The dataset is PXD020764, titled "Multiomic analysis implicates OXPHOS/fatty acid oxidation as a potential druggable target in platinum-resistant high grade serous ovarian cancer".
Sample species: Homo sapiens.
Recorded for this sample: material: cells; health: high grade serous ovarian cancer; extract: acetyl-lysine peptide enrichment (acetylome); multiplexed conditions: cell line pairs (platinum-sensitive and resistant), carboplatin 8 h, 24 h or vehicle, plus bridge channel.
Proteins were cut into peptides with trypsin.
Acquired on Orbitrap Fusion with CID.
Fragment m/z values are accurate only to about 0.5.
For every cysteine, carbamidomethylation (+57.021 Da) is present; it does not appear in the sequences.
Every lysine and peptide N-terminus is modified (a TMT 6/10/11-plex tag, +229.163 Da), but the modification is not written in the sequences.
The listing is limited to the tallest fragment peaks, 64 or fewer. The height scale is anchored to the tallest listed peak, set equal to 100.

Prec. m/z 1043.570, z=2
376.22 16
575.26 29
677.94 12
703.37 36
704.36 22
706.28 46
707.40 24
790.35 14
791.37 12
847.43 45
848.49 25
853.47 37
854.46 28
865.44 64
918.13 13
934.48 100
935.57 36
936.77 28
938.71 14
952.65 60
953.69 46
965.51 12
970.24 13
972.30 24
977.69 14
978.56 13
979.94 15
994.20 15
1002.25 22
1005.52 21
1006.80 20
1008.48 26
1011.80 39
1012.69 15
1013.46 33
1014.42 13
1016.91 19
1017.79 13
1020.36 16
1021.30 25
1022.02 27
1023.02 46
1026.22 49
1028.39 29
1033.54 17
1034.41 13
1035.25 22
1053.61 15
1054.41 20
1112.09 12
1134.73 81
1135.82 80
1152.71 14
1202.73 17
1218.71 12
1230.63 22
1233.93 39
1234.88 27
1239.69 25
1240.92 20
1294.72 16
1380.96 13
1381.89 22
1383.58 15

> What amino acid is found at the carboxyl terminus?
The residue is lysine (K).

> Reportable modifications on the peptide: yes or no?
Nope.

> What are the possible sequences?
TLMMFVTVSGSPTEK 99%

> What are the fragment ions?
376.22 y1, 703.37 y4, 790.35 y5, 847.43 y6, 934.48 y7, 1033.54 y8, 1134.73 y9, 1233.93 y10, 1380.96 y11, 575.26 b3, 706.28 b4, 853.47 b5, 952.65 b6, 1053.61 b7, 1152.71 b8, 1239.69 b9, 1383.58 b11, 707.40 b4 iso1, 848.49 y6 iso1, 935.57 y7 iso1, 953.69 b6 iso1, 1034.41 y8 iso1, 1234.88 y10 iso1

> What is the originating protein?
LRP chaperone MESD (MESD, Q14696), residues 113 to 127.